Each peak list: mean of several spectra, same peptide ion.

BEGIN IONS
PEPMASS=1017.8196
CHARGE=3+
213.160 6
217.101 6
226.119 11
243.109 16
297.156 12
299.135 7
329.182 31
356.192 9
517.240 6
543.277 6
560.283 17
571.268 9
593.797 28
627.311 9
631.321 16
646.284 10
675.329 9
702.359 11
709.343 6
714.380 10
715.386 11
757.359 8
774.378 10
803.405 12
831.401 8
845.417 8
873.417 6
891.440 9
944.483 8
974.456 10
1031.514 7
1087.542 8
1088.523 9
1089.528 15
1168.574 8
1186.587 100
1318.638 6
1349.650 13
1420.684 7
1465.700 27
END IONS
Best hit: SQLPSNFAELNNTGSAAYPAGASTAAGFLSH
Chance of being right: 99%
Lower-ranked matches: none found
Molecular formula: C133H199N37O46
Monoisotopic mass: 3050.4370 Da
Share of listed intensity explained: 74%
Backbone bonds with an ion: 16 of 30
Protein: Peptidase B (pepB, P37095)
Organism: Escherichia coli
Residues the ladder does not order: S1-L3, P4-N6, N11-A16, A20-S23, G27-F28, S30-H31
Fragment assignments: int PAG (226.12), y2+ (243.11), int PAGA (297.16), int PSN (299.14), b3+ (329.18), y3+ (356.19), int PSNFA (517.24), y5+ (560.28), y13++ (593.80), b6+ (627.31), y6+ (631.32), int PSNFAE (646.28), y14++ (675.33), y7+ (702.36), b7-NH3+ (757.36), b7+ (774.38), y8+ (803.41), b8+ (845.42), b9+ (974.46), b10+ (1087.54), y12+ (1089.53), y13-H2O+ (1168.57), y13+ (1186.59), y14+ (1349.65), y15+ (1420.68)

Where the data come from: Organism of origin: Escherichia coli. The peptide ions were fragmented by HCD.